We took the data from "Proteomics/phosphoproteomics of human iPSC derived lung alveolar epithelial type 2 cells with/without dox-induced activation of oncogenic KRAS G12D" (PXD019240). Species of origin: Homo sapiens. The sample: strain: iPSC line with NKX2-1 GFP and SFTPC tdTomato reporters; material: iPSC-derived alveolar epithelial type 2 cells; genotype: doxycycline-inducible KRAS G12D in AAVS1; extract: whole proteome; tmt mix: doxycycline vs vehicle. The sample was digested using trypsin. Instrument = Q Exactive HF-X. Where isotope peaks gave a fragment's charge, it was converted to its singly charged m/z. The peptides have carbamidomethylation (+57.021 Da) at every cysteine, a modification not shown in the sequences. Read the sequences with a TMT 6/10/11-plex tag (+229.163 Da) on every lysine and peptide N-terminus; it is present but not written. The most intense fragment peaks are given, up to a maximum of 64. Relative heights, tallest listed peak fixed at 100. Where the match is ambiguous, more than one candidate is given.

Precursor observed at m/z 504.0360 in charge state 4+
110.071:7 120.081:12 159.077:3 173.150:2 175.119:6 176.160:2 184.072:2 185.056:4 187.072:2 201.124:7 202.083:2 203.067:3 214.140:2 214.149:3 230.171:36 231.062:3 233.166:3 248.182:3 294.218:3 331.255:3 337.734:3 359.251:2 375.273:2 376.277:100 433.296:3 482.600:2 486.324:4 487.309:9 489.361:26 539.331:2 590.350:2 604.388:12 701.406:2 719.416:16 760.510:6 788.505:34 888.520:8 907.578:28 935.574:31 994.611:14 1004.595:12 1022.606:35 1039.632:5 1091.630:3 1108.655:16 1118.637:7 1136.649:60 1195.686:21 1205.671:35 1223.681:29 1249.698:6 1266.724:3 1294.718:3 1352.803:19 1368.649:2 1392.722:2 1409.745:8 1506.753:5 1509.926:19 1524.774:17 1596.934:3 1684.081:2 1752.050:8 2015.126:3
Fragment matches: 376.277 (y1), 489.361 (y2), 604.388 (y3), 719.416 (y4), 294.218 (b1++), 337.734 (b2++), 788.505 (b3), 935.574 (b4), 1022.606 (b5), 1136.649 (b6), 1223.681 (b7), 1294.718 (b8), 1409.745 (b9), 1524.774 (b10), 359.251 (y1-NH3), 701.406 (y4-H2O), 1004.595 (b5-H2O), 1118.637 (b6-H2O), 1205.671 (b7-H2O), 1392.722 (b9-NH3), 1506.753 (b10-H2O), 760.510 (a3), 907.578 (a4), 994.611 (a5), 1108.655 (a6), 1195.686 (a7), 1266.724 (a8), 159.077 (internal SA), 184.072 (internal SN-H2O), 187.072 (internal AD), 202.083 (internal SN), 203.067 (internal DD-CO), 231.062 (internal DD), 120.081 (imm. F), 230.171 (cleaved tag)
Shortlist: {"KSNFSNSADDIK": "99%"}
Modified residues: only the fixed ones
Matched intensity: 80%
Bond coverage: 11 of 11
Protein's organism: Homo sapiens